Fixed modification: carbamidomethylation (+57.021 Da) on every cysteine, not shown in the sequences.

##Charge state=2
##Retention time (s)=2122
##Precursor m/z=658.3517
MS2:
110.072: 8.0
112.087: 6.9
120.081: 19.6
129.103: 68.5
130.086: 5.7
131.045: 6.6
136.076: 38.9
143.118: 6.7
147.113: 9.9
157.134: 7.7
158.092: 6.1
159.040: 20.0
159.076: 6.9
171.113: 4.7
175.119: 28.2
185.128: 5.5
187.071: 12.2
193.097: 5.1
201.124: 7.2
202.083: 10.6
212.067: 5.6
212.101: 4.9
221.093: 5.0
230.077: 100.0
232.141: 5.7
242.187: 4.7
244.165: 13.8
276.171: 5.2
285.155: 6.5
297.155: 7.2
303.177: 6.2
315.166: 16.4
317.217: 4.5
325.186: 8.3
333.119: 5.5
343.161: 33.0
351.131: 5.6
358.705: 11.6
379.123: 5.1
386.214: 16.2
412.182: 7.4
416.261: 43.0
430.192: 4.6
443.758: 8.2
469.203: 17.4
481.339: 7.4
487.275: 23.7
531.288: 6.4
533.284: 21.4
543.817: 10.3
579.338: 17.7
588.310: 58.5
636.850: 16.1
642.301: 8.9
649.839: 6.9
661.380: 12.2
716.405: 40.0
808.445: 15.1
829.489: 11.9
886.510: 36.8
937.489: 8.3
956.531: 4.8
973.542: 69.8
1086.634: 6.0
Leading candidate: [Carbamyl]-DALSGLKGDLAGR
Chance of being right: 99%
PTMs: carbamylation on the N-terminus; Molecular formula: C54H94N18O20; Monoisotopic mass: 1314.6892 Da; Error: -0.3 ppm; From protein: Creatine kinase U-type, mitochondrial (CKMT1A, P12532); Residues: 193-205; Stretches of unproven order: none
Explained peaks: 112.087 Imm-R-NH3, 131.045 a1, 143.118 int GL-CO, 157.134 int AL-CO, 158.092 y1-NH3, 159.040 b1, 171.113 int GL, 175.119 y1, 185.128 int AL, 201.124 int LS, 202.083 a2, 212.067 b2-H2O, 230.077 b2, 232.141 y2, 242.187 int LK, 303.177 y3, 315.166 a3, 343.161 b3, 358.705 y7²⁺, 412.182 b4-H2O, 416.261 y4, 430.192 b4, 443.758 y9²⁺, 469.203 b5-H2O, 487.275 y10²⁺, 531.288 y5, 543.817 y11²⁺, 579.338 y12²⁺, 588.310 y6, 649.839 precursor-NH3²⁺, 716.405 y7, 829.489 y8, 886.510 y9, 973.542 y10, 1086.634 y11

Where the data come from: This sample is of Homo sapiens origin. Experimental condition: material: lung tissue; clinical group: lung squamous cell carcinoma tumor; method: label-free LC-MS/MS, Q Exactive, basic reversed-phase fractionation; fraction: bRPLC fraction 02. How were the ions fragmented? By HCD.